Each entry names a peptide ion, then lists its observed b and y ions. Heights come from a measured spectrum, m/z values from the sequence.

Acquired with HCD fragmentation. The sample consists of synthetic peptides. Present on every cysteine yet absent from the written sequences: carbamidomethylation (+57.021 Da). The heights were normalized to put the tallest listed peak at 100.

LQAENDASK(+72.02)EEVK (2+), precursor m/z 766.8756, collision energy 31
147.1128=42 y1,
242.1499=85 b2,
246.1812=6 y2,
313.1870=19 b3,
442.2296=3 b4,
489.2429=1 y8^2+,
504.2664=17 y4,
579.7673=3 b10^2+,
671.2995=3 b6,
710.3336=3 y12^2+,
791.4146=29 y6,
829.3687=1 b8,
862.4517=25 y7,
1029.4847=5 b9,
1091.5215=23 y9,
1220.5641=24 y10,
1291.6012=100 y11

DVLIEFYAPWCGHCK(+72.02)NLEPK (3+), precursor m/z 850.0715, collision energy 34
147.1128=21 y1,
187.1077=70 y3^2+,
215.1026=100 b2,
244.1656=83 y2,
328.1867=59 b3,
373.2082=6 y3,
441.2708=8 b4,
570.3134=3 b5,
1154.5623=6 y9

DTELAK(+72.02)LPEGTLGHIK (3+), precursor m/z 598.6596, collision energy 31
147.1128=29 y1,
217.0819=26 b2,
260.1969=15 y2,
346.1245=30 b3,
365.6845=1 b6^2+,
397.2558=3 y3,
454.2773=13 y4,
459.2086=14 b4,
476.2665=92 y9^2+,
530.2457=13 b5,
532.8086=9 y10^2+,
567.3613=7 y5,
632.8666=9 y11^2+,
668.4090=11 y6,
699.3616=1 b13^2+,
724.9272=3 y13^2+,
725.4304=29 y7,
730.3618=9 b6,
789.4485=4 y14^2+,
843.4458=5 b7,
854.4730=11 y8,
940.4986=4 b8,
951.5258=100 y9,
1064.6099=14 y10,
1126.5626=1 b10,
1264.7260=2 y11

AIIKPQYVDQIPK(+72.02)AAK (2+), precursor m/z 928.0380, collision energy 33
147.1128=8 y1,
185.1284=44 b2,
218.1499=7 y2,
289.1870=10 y3,
298.2125=10 b3,
489.3031=4 y4,
523.3602=3 b5,
586.3559=100 y5,
699.4399=7 y6,
715.3879=8 y12^2+,
779.4354=17 y13^2+,
814.4822=3 b7,
827.4985=7 y7,
913.5505=3 b8,
942.5255=9 y8,
1028.5775=3 b9,
1041.5939=7 y9,
1156.6361=5 b10,
1204.6572=10 y10,
1269.7201=8 b11,
1332.7158=2 y11,
1429.7686=53 y12,
1557.8635=3 y13

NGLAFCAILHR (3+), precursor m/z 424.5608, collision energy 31
172.0717=5 b2,
175.1190=8 y1,
213.1346=4 y3^2+,
285.1557=2 b3,
305.1952=1 y5^2+,
312.1779=5 y2,
356.1928=1 b4,
385.2105=6 y6^2+,
425.2619=100 y3,
458.7447=5 y7^2+,
494.2633=4 y8^2+,
538.3460=4 y4,
550.8053=1 y9^2+,
579.3160=1 y10^2+,
609.3831=5 y5,
769.4138=6 y6,
916.4822=1 y7,
987.5193=1 y8

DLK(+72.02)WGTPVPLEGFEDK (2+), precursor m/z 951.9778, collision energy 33
147.1128=4 y1,
229.1183=9 b2,
262.1397=7 y2,
391.1823=3 y3,
429.2344=78 b3,
467.7295=1 y8^2+,
485.2556=2 b8^2+,
538.2507=5 y4,
595.2722=22 y5,
615.3137=8 b4,
616.3139=3 y11^2+,
672.3351=6 b5,
724.3148=15 y6,
773.3828=3 b6,
837.3989=3 y7,
870.4356=1 b7,
934.4517=100 y8,
1033.5200=5 y9,
1130.5729=55 y10,
1231.6205=7 y11,
1288.6420=26 y12,
1474.7213=16 y13

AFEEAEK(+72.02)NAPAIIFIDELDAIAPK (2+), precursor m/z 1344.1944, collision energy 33
147.1128=27 y1,
219.1128=32 b2,
244.1656=100 y2,
315.2027=50 y3,
348.1554=22 b3,
428.2867=12 y4,
477.1980=34 b4,
499.3239=41 y5,
548.2351=35 b5,
614.3508=17 y6,
677.2777=24 b6,
727.4349=5 y7,
856.4775=19 y8,
877.3938=17 b7,
971.5044=43 y9,
991.4367=14 b8,
1062.4739=44 b9,
1084.5885=25 y10,
1231.6569=31 y11,
1344.7410=30 y12,
1457.8250=12 y13,
1625.9149=71 y15,
1696.9520=15 y16,
1716.8843=8 b15,
1810.9949=14 y17

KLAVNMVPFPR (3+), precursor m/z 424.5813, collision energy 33
175.1190=9 y1,
258.6501=6 y4^2+,
263.6710=1 b5^2+,
272.1717=15 y2,
313.2234=2 b3,
412.2918=4 b4,
419.2401=6 y3,
516.2929=100 y4,
526.3348=14 b5,
615.3613=2 y5,
657.3752=19 b6,
746.4018=1 y6

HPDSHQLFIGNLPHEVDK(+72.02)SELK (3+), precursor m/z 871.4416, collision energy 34
147.1128=35 y1,
235.1190=97 b2,
260.1969=33 y2,
350.1459=8 b3,
351.6513=38 b6^2+,
408.1934=54 b7^2+,
437.1779=12 b4,
476.2715=9 y4,
481.7276=39 b8^2+,
538.2696=13 b9^2+,
566.7803=13 b10^2+,
574.2368=10 b5,
578.7958=33 y9^2+,
623.8018=25 b11^2+,
627.3223=37 y10^2+,
676.3876=30 y5,
680.3439=12 b12^2+,
702.2954=13 b6,
769.3965=6 y13^2+,
791.4146=18 y6,
815.3795=18 b7,
825.9385=4 y14^2+,
861.9210=7 b15^2+,
890.4829=29 y7,
899.4727=5 y15^2+,
962.4479=14 b8,
968.9686=8 b17^2+,
1019.5255=42 y8,
1020.0440=5 y17^2+,
1075.5320=10 b9,
1132.5535=7 b10,
1156.5845=23 y9,
1238.1294=4 y21^2+,
1246.5963=14 b11,
1253.6372=100 y10,
1359.6804=18 b12,
1366.7213=6 y11,
1537.7856=14 y13,
1650.8698=7 y14,
1797.9381=5 y15

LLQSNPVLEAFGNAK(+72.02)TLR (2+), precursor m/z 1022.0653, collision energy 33
175.1190=5 y1,
227.1754=7 b2,
355.2340=12 b3,
389.2507=6 y3,
442.2660=3 b4,
556.3090=4 b5,
589.3668=6 y4,
653.3617=2 b6,
660.4039=4 y5,
744.4145=2 y13^2+,
752.4301=3 b7,
774.4468=5 y6,
831.4683=26 y7,
978.5367=31 y8,
1049.5739=50 y9,
1178.6165=52 y10,
1291.7004=46 y11,
1390.7689=11 y12,
1487.8217=100 y13,
1601.8646=10 y14,
1688.8966=11 y15